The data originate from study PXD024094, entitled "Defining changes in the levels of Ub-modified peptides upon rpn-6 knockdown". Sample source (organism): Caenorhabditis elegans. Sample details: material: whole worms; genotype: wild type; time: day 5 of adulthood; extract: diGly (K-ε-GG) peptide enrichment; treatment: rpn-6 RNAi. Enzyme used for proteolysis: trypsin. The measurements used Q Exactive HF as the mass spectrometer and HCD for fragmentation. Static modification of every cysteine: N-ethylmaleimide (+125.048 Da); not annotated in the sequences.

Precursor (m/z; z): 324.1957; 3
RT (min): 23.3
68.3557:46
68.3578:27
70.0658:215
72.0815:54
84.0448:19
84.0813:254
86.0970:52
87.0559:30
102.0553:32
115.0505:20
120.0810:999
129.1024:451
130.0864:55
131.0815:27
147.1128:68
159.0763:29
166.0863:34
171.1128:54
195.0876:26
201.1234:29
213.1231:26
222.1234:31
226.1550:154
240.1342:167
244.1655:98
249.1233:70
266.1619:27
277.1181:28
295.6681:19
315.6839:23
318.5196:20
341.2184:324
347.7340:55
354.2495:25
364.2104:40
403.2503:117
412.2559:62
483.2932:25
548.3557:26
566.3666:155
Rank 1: FEKPKPPK
Assignment confidence: 0.99
Modified residues: none
Elemental formula: C47H75N11O11
Monoisotopic mass: 969.5648 Da
Precursor error: +0.5 ppm
Backbone bonds with an ion: 6 of 7
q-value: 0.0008
Neutral mass: 969.565 Da
Peptide ends: one end was not made by the enzyme
Stretches of unproven order: P4-K5
Fragment annotation: Imm-P (70.0658) | Imm-E-H2O (84.0448) | Imm-K-NH3 (84.0813) | Imm-E (102.0553) | Imm-F (120.0810) | y1-H2O (129.1024) | y1-NH3 (130.0864) | y1 (147.1128) | y3++ (171.1128) | y2-H2O (226.1550) | y2 (244.1655) | a2 (249.1233) | b2 (277.1181) | b5++ (315.6839) | prec-NH3+++ (318.5196) | y3 (341.2184) | y6++ (347.7340) | int KPK (354.2495) | b6++ (364.2104) | y7-H2O++ (403.2503) | y7++ (412.2559) | int EKPK (483.2932) | y5 (566.3666)